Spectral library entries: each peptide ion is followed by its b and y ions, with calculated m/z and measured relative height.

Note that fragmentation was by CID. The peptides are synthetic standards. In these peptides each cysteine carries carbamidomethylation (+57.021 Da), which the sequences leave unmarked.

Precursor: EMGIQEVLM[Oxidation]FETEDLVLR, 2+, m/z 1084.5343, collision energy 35
• 318.112 / 4 [b3]
• 387.271 / 123 [y3]
• 431.196 / 13 [b4]
• 500.355 / 143 [y4]
• 559.254 / 29 [b5]
• 561.295 / 8 [y9^2+]
• 615.382 / 240 [y5]
• 688.297 / 51 [b6]
• 691.355 / 8 [y11^2+]
• 744.425 / 194 [y6]
• 787.365 / 147 [b7]
• 805.411 / 11 [y13^2+]
• 845.473 / 537 [y7]
• 869.440 / 148 [y14^2+]
• 900.450 / 118 [b8]
• 925.982 / 19 [y15^2+]
• 954.493 / 45 [y16^2+]
• 974.515 / 568 [y8]
• 1047.485 / 252 [b9]
• 1121.584 / 999 [y9]
• 1194.553 / 154 [b10]
• 1268.619 / 637 [y10]
• 1323.596 / 137 [b11]
• 1381.703 / 786 [y11]
• 1424.644 / 51 [b12]
• 1480.772 / 246 [y12]
• 1553.686 / 51 [b13]
• 1609.814 / 185 [y13]
• 1668.713 / 31 [b14]
• 1737.873 / 96 [y14]
• 1781.797 / 42 [b15]
• 1850.957 / 5 [y15]
• 1880.866 / 71 [b16]
• 1907.978 / 6 [y16]
• 1993.950 / 44 [b17]

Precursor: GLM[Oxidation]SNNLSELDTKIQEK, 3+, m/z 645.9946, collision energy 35
• 259.153 / 1 [y4^2+]
• 276.155 / 4 [y2]
• 318.148 / 45 [b3]
• 323.200 / 3 [y5^2+]
• 373.724 / 32 [y6^2+]
• 404.214 / 6 [y3]
• 405.180 / 12 [b4]
• 431.237 / 12 [y7^2+]
• 487.779 / 12 [y8^2+]
• 517.298 / 19 [y4]
• 519.223 / 11 [b5]
• 552.301 / 27 [y9^2+]
• 595.817 / 74 [y10^2+]
• 633.266 / 8 [b6]
• 652.359 / 12 [y11^2+]
• 709.380 / 92 [y12^2+]
• 710.343 / 26 [b13^2+]
• 746.350 / 18 [b7]
• 746.441 / 18 [y6]
• 766.402 / 152 [y13^2+]
• 766.885 / 152 [b14^2+]
• 809.918 / 999 [y14^2+]
• 830.914 / 9 [b15^2+]
• 833.382 / 5 [b8]
• 861.468 / 15 [y7]
• 883.435 / 917 [y15^2+]
• 895.435 / 6 [b16^2+]
• 962.425 / 4 [b9]
• 974.552 / 7 [y8]
• 1075.509 / 3 [b10]
• 1103.594 / 4 [y9]
• 1190.536 / 6 [b11]
• 1190.626 / 6 [y10]
• 1291.583 / 1 [b12]
• 1303.710 / 1 [y11]
• 1417.753 / 1 [y12]
• 1419.678 / 1 [b13]

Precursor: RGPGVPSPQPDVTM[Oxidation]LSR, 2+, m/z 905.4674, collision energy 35
• 262.151 / 5 [y2]
• 311.183 / 3 [b3]
• 368.204 / 24 [b4]
• 375.235 / 13 [y3]
• 467.272 / 87 [b5]
• 487.264 / 4 [b10^2+]
• 522.270 / 9 [y4]
• 564.325 / 12 [b6]
• 580.292 / 19 [y10^2+]
• 594.312 / 20 [b12^2+]
• 623.318 / 34 [y5]
• 651.357 / 89 [b7]
• 672.335 / 17 [y12^2+]
• 718.354 / 17 [b14^2+]
• 722.387 / 500 [y6]
• 748.410 / 21 [b8]
• 750.380 / 12 [y14^2+]
• 774.896 / 14 [b15^2+]
• 798.906 / 14 [y15^2+]
• 818.412 / 20 [b16^2+]
• 827.417 / 40 [y16^2+]
• 837.413 / 12 [y7]
• 876.469 / 229 [b9]
• 934.466 / 36 [y8]
• 973.521 / 12 [b10]
• 1062.525 / 7 [y9]
• 1088.548 / 999 [b11]
• 1159.578 / 51 [y10]
• 1187.617 / 62 [b12]
• 1246.610 / 1 [y11]
• 1288.664 / 32 [b13]
• 1343.662 / 61 [y12]
• 1435.700 / 11 [b14]
• 1442.731 / 3 [y13]
• 1499.752 / 6 [y14]
• 1548.784 / 16 [b15]
• 1596.805 / 14 [y15]
• 1635.816 / 31 [b16]
• 1653.827 / 51 [y16]